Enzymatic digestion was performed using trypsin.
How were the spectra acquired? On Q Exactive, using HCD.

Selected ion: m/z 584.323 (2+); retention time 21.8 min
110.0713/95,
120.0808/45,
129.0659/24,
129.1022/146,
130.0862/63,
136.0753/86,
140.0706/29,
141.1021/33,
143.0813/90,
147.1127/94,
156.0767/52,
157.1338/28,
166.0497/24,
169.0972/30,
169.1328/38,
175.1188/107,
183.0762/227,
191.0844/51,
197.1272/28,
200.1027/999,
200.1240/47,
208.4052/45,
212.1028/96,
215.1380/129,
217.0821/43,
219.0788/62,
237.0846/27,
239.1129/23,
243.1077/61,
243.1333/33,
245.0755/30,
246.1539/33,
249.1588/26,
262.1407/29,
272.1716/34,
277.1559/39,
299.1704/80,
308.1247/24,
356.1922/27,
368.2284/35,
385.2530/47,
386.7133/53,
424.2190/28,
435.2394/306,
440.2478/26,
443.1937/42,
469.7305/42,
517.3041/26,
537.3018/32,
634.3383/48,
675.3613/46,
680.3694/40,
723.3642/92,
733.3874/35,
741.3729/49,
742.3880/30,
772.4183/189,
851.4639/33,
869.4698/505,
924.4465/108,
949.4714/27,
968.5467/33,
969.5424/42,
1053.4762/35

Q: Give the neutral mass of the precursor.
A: A neutral mass of 1166.631 Da follows from (m/z − 1.00728) × 2.

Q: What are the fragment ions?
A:
m/z 147.1127: y1
m/z 262.1407: y2
m/z 517.3041: y5
m/z 675.3613: y7
m/z 772.4183: y8
m/z 386.7133: y8++
m/z 869.4698: y9
m/z 435.2394: y9++
m/z 968.5467: y10
m/z 200.1027: b2
m/z 299.1704: b3
m/z 129.1022: y1-H2O
m/z 130.0862: y1-NH3
m/z 851.4639: y9-H2O
m/z 183.0762: b2-NH3
m/z 169.1328: int. VP-CO
m/z 197.1272: int. VP
m/z 424.2190: int. PPGTA
m/z 440.2478: int. PGTAL
m/z 537.3018: int. PPGTAL

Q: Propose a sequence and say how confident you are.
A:
  AQVPPGTALADK	confident, 99%

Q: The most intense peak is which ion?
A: At m/z 200.1027 the ion is b2, which denotes the first 2 residues (AQ), charge 1+.

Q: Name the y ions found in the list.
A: y1, y2, y5, y7, y8, y9 and y10.

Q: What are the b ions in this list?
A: b2 and b3.

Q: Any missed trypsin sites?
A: The peptide contains none.